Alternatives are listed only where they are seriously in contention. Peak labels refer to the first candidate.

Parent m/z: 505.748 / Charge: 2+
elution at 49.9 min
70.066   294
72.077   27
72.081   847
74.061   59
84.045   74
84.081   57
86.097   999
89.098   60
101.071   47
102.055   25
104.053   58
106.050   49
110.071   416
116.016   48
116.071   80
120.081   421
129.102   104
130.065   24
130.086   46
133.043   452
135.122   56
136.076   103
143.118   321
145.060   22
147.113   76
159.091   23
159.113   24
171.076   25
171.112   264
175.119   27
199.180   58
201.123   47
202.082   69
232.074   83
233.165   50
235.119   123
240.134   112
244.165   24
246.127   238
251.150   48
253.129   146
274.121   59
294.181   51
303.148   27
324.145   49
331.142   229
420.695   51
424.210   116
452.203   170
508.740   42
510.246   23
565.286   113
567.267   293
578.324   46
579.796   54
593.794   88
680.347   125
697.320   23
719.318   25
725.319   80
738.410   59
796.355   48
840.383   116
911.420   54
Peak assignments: 70.066: Imm-P, 72.081: Imm-V, 86.097: Imm-L/I, 110.071: Imm-H, 116.071: y1, 133.043: Imm-C(cam), 143.118: a2, 159.091: Imm-W, 171.112: b2, 232.074: int. AC(cam), 235.119: y2-H2O, 246.127: int. C(cam)I-CO, 253.129: y2, 274.121: int. C(cam)I, 303.148: a3, 324.145: int. WH, 331.142: b3, 420.695: y7++, 452.203: int. GAWH, 510.246: y4, 567.267: y5, 680.347: y6, 840.383: y7, 911.420: y8
Top candidate: VAC(cam)IGAWHP
Confidence in the match: almost certain
Close rivals: none
Mods: carbamidomethylation on C3; Molecular formula: C46H67N13O11S; Calculated monoisotopic mass: 1009.4804 Da; Explained intensity: 68%; Bonds covered: 7 of 8

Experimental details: Origin (species): Homo sapiens. Sample conditions: run type: fraction series; material: primary fibroblasts, quiescent; genotype: mixed 1:1: Atg5 knockout and wild type with vector; method: SILAC 13C6 Arg/Lys heavy (wild type) vs light (Atg5-/-), high-pH fractionation, Q Exactive; silac mix: heavy wild type plus vector, light Atg5-/-; fraction: fraction 6. The fragments were produced by HCD.